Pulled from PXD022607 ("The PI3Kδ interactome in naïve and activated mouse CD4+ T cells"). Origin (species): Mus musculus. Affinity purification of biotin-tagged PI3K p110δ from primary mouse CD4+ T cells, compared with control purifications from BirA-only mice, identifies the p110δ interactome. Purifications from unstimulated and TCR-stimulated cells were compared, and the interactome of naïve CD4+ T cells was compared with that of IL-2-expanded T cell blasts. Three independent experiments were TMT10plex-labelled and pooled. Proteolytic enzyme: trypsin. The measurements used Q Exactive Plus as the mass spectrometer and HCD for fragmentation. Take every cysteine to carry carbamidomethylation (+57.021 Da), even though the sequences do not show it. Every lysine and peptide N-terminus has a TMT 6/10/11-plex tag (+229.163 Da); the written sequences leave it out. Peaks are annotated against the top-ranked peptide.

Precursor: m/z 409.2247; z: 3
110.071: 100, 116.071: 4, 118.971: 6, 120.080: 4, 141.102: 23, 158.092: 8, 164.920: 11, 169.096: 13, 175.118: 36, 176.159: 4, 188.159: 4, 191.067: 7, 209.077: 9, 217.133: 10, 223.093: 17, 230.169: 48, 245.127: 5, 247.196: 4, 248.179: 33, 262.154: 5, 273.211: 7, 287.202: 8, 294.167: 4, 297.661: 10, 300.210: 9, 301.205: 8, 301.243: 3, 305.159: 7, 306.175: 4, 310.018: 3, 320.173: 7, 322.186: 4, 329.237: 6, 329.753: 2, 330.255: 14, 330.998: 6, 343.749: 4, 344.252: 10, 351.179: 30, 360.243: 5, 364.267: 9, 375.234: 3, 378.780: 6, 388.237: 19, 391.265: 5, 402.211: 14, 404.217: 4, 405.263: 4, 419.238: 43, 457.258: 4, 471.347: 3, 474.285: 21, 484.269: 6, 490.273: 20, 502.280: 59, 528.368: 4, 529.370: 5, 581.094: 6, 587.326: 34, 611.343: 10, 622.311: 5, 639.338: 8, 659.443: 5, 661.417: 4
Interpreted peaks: [(110.071, "imm. H"), (120.080, "imm. F"), (141.102, "PA-CO internal"), (158.092, "y(1)-NH3"), (169.096, "PA internal"), (175.118, "y(1)"), (217.133, "PF-CO internal"), (230.169, "cleaved tag"), (245.127, "PF internal"), (273.211, "a(1)"), (294.167, "y(5)++"), (301.205, "b(1)"), (305.159, "y(2)-NH3"), (320.173, "b(4)++"), (322.186, "y(2)"), (360.243, "a(2)"), (388.237, "b(2)"), (402.211, "y(3)-NH3"), (404.217, "b(6)++"), (419.238, "y(3)"), (474.285, "a(3)"), (484.269, "b(3)-H2O"), (490.273, "y(4)"), (502.280, "b(3)"), (587.326, "y(5)"), (611.343, "a(4)"), (622.311, "b(4)-NH3"), (639.338, "b(4)")]
Possible sequences:
  ASNHPAPFR, probability 99%
PTMs: only the fixed ones | Precursor mass error: -3.6 ppm | Intensity explained: 66% | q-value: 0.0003 | Protein match: NFX1-type zinc finger-containing protein 1 (Znfx1, Q8R151) | Species: Mus musculus | Observed mass: 1224.652 Da | Order taken from the database: none